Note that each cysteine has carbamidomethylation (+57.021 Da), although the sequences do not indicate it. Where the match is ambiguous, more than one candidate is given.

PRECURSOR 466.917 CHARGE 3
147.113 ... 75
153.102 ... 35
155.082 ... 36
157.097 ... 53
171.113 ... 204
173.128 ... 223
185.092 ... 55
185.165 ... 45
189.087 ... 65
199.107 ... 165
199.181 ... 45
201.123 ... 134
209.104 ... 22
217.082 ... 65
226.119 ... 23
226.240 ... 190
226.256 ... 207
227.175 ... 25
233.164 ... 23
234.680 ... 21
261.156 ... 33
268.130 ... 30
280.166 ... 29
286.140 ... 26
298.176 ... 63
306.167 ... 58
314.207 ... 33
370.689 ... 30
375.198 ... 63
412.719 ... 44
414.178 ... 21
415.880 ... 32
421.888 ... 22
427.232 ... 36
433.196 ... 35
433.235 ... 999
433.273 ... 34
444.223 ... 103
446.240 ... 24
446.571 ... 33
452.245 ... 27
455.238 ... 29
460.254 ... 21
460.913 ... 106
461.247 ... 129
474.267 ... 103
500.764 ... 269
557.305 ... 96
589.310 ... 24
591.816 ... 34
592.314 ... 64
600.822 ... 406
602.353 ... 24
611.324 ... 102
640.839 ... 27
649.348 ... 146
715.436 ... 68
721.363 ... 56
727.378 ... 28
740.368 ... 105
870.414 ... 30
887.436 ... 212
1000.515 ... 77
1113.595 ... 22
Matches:
* TPSLIFEHVNNK | 99%
PTMs: none
Chemical formula: C63H99N17O19
Explained intensity: 78%
Cleavages seen: 11 of 11
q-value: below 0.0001
Peak assignments:
mz,ion
147.113,y1
157.097,int. PS-CO
171.113,a2
173.128,int. SL-CO
185.092,int. PS
199.107,b2
199.181,int. LI-CO
201.123,int. SL
227.175,int. LI
261.156,y2
268.130,b3-H2O
280.166,int. PSL-H2O
286.140,b3
298.176,int. PSL
306.167,y5(2+)
314.207,int. SLI
370.689,y6(2+)
375.198,y3
414.178,int. FEH
433.235,y11(3+)
444.223,y7(2+)
460.913,precursor-H2O(3+)
461.247,precursor-H2O(3+) M+1
474.267,y4
500.764,y8(2+)
557.305,y9(2+)
591.816,y10-H2O(2+)
592.314,y10-NH3(2+)
600.822,y10(2+)
611.324,y5
640.839,y11-NH3(2+)
649.348,y11(2+)
740.368,y6
870.414,y7-NH3
887.436,y7
1000.515,y8
1113.595,y9

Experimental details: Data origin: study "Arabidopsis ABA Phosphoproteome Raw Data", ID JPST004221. Species: Arabidopsis thaliana. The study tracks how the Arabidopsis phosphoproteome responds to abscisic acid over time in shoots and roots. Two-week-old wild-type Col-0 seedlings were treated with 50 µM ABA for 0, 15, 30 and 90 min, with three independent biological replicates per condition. Experimental condition: strain: Col-0; genotype: wild type; material: root; treatment: abscisic acid (ABA); dose: 50 µM; time: 0 min; extract: phosphopeptide enrichment (HAMMOC). Peptides were generated by digestion with trypsin. Recorded with HCD fragmentation (instrument: Q Exactive).